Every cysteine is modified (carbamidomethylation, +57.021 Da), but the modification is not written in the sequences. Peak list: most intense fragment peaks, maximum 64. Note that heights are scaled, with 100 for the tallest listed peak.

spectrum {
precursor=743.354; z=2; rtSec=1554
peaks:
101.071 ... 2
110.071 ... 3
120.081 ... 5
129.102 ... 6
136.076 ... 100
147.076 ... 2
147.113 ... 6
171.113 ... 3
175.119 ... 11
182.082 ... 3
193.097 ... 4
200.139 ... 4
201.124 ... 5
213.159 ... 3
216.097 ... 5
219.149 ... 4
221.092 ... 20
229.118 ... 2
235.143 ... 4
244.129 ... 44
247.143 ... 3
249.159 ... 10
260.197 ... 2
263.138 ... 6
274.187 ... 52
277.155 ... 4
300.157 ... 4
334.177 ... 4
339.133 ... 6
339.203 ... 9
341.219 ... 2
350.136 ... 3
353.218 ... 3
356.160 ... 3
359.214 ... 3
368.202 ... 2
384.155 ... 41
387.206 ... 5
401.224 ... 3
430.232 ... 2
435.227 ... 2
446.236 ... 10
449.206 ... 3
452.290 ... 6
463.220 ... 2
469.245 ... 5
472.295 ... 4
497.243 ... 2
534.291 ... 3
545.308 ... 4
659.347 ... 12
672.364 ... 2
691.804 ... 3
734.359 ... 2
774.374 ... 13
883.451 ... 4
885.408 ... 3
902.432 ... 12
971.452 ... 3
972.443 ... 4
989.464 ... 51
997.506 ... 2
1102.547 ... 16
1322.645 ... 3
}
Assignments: 136.076 -> imm. Y | 274.187 -> y2+ | 989.464 -> y9+ | 384.155 -> b3+ | 221.092 -> b2+ | 1102.547 -> y10+ | 774.374 -> y7+ | 902.432 -> y8+ | 659.347 -> y6+ | 175.119 -> y1+ | 249.159 -> int. YL-CO | 446.236 -> y4+ | 201.124 -> int. LS | 469.245 -> a4+ | 216.097 -> int. SQ | 193.097 -> a2+ | 277.155 -> int. YL | 545.308 -> y5+ | 972.443 -> y9-NH3+ | 334.177 -> int. GYL | 971.452 -> y9-H2O+ | 885.408 -> y8-NH3+ | 356.160 -> a3+ | 101.071 -> imm. Q | 497.243 -> b4+
Matches:
* YGYLSQDNVGDVR [99%]
Modified residues: none; Calculated monoisotopic mass: 1484.6896 Da; Cleavages seen: 10 of 12; Neutral mass: 1484.693 Da; Order not fixed by the main ion series: Y1-G2, G10-D11

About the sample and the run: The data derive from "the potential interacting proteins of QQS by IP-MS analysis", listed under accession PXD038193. The sample under study is from Arabidopsis thaliana. Sample details: material: anthers; time: flower stage 12-15; genotype: wild type; extract: anti-FLAG immunoprecipitation. Protease for the digest: trypsin. For these measurements the instrument was LTQ and fragmentation was done by HCD.